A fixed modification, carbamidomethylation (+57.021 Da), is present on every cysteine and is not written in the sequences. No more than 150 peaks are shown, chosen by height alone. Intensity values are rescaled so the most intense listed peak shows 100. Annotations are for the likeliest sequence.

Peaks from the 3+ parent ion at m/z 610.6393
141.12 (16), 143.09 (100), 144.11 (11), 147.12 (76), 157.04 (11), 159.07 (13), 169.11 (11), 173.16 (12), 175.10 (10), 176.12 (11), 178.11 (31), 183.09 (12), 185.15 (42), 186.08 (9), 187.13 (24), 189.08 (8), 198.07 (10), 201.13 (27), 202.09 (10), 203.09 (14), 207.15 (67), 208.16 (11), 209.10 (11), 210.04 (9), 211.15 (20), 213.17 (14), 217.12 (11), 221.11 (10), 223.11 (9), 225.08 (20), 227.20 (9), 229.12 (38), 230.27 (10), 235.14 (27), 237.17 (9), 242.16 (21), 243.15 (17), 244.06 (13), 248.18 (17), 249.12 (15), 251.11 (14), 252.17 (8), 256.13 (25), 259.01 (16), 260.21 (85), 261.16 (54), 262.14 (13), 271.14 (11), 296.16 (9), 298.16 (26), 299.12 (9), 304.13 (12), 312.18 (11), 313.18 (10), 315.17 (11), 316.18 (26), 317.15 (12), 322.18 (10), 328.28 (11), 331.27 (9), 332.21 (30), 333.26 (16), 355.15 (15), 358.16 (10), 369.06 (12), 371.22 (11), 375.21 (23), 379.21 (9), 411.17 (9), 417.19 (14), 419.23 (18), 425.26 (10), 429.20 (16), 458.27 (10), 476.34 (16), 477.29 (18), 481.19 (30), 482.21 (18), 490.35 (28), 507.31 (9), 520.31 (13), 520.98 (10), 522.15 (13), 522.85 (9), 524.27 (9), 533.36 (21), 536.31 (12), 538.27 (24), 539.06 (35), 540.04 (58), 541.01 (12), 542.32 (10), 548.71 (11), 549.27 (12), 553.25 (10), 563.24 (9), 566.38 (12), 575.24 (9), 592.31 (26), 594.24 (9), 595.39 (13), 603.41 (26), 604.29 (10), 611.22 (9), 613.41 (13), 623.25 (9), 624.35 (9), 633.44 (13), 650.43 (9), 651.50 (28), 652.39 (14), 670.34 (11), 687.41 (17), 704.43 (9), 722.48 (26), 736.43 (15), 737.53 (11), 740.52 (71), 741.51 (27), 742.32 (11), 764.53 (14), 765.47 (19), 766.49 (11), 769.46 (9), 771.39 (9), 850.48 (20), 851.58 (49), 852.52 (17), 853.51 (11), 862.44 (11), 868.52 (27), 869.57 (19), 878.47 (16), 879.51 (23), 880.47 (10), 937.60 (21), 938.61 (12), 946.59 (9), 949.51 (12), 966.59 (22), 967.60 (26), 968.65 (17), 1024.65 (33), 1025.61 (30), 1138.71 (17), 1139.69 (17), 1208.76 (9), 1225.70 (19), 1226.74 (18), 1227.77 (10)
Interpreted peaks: b1 143.09, y1 147.12, y2 260.21, y3 375.21, y4 490.35, y5 603.41, y12^2+ 687.41, y6 740.52, y6 iso1 741.51, y7-H2O 850.48, y7 868.52, y7 iso1 869.57, y8 967.60, y8 iso1 968.65, y9 1024.65
Leading candidate: (+43.01)-VLNSFSDGVQHLDDLK
Estimated confidence: 90%
Alternatives: nothing close
Molecular formula: C79H124N22O28; Calculated mass: 1828.8955 Da; Error: +0.3 ppm; Intensity explained: 22%; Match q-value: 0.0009; Neutral mass: 1828.896 Da; Order not fixed by the main ion series: L2-S4, F5-D7

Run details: The protease used was trypsin. Fragment ions were generated by HCD. Low-resolution MS/MS; allow 0.5 m/z on fragment masses.